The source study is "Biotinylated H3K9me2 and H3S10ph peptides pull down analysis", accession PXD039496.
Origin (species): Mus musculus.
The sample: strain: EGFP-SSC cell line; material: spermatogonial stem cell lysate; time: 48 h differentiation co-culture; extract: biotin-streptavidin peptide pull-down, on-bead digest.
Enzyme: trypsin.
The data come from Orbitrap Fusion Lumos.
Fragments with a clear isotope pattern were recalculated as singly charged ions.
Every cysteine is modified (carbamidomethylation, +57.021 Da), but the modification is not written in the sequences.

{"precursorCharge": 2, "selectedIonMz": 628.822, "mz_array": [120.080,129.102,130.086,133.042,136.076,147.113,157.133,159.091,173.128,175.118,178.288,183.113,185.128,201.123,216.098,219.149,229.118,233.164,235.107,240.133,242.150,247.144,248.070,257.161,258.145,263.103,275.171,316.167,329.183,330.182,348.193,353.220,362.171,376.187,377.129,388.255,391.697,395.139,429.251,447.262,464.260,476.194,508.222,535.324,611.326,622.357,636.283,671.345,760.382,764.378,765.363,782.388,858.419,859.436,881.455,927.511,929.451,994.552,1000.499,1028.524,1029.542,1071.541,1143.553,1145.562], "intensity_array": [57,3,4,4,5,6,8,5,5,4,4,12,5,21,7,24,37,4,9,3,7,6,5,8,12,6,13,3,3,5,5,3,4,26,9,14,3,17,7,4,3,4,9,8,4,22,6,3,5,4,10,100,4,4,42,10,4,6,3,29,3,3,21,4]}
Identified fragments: 120.080 imm. F; 129.102 y1-H2O; 130.086 y1-NH3; 133.042 imm. C(cam); 147.113 y1; 201.123 a2; 219.149 internal-FV-CO; 229.118 b2; 235.107 internal-SF; 242.150 internal-LQ; 247.144 internal-FV; 248.070 internal-CS; 257.161 y2-H2O; 258.145 y2-NH3; 263.103 internal-DF; 275.171 y2; 348.193 a3; 362.171 internal-DFV; 376.187 b3; 377.129 internal-CSF-H2O; 388.255 y3; 391.697 y6++; 395.139 internal-CSF; 508.222 internal-CSFL; 535.324 y4; 622.357 y5; 764.378 y6-H2O; 765.363 y6-NH3; 782.388 y6; 881.455 y7; 1028.524 y8; 1143.553 y9
Leading candidate: LDFVCSFLQK [0.99]
Elemental formula: C58H89N13O16S
Monoisotopic mass: 1255.6271 Da
Intensity explained: 78%
Bond coverage: 9 of 9
Protein: Nuclear mitotic apparatus protein 1 (Numa1, E9Q7G0)
Residues: 61-70
Protein's organism: Mus musculus